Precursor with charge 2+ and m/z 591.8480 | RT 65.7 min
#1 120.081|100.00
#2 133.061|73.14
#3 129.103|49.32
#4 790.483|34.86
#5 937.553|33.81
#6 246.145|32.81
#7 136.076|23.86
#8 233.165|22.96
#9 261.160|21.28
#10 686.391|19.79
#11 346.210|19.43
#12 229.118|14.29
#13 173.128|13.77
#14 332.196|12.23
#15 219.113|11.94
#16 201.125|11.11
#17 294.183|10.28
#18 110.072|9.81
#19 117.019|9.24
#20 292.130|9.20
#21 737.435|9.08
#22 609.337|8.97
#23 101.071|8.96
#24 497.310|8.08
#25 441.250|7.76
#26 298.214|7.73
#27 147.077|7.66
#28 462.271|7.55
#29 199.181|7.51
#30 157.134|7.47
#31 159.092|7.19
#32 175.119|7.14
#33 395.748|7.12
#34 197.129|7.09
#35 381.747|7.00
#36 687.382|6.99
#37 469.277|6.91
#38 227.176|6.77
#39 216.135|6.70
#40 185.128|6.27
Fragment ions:
imm(F) 120.081
y1 133.061
a2 173.128
internal PV 197.129
b2 201.125
internal SK 216.135
y2-NH3 229.118
internal FI-CO 233.165
y2 246.145
internal FI 261.160
internal PPV 294.183
b7^2 346.210
b8^2 395.748
internal PPVF 441.250
internal PAPPV 462.271
b9^2 469.277
b5 497.310
internal PAPPVF 609.337
y6 686.391
b8 790.483
b9 937.553
Rank 1: LSKPAPPVFIN
ID confidence: 99%
PTMs: none
Matched intensity: 68%
Bond coverage: 6 of 10
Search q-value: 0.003
Specificity: one end was not made by the enzyme
Order not shown by the fragments: L1-S2, K3-A5

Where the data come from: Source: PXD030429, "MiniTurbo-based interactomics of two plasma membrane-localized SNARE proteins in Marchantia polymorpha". The origin of the sample is Marchantia polymorpha. The protease here was trypsin. Spectra were acquired by HCD fragmentation; the instrument was Q Exactive.